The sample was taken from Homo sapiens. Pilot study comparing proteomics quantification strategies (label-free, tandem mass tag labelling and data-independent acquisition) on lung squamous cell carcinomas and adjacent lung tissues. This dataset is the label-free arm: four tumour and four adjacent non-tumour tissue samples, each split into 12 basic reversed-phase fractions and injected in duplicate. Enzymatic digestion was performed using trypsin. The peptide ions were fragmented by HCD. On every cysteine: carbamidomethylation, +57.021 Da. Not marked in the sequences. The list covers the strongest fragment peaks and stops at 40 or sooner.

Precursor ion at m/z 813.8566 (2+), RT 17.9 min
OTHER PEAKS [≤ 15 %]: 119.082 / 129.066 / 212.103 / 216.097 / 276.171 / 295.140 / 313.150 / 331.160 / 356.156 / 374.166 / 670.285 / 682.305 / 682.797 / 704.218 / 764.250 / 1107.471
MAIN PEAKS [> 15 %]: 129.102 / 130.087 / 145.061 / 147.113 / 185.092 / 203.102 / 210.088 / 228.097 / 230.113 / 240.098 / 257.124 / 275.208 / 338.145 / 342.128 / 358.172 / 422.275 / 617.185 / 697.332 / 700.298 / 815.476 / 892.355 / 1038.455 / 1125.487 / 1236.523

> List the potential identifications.
  (+43.01)-TTQQSPEDCDFKK (0.99)

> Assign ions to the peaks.
147.113 is y1, 275.208 is y2, 422.275 is y3, 697.332 is y5, 1038.455 is y8, 1125.487 is y9, 145.061 is b1, 374.166 is b3, 129.102 is y1-H2O, 130.087 is y1-NH3, 1107.471 is y9-H2O, 1236.523 is y10-NH3, 682.305 is y11-H2O^2, 682.797 is y11-NH3^2, 228.097 is b2-H2O, 356.156 is b3-H2O, 185.092 is internal-SP, 212.103 is internal-TQ-H2O, 216.097 is internal-QS, 230.113 is internal-TQ, 257.124 is internal-QQ, 276.171 is internal-FK, 295.140 is internal-QSP-H2O, 313.150 is internal-QSP, 342.128 is internal-PED, 358.172 is internal-TQQ, 617.185 is internal-PEDCD, 764.250 is internal-PEDCDF

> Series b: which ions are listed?
b1 and b3.

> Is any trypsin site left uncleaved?
Missed sites: 1, after K12.

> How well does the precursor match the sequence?
Against the calculated m/z of 813.8569, the error is -0.3 ppm.

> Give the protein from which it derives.
Cathelicidin antimicrobial peptide (CAMP, P49913), residues 89 to 101.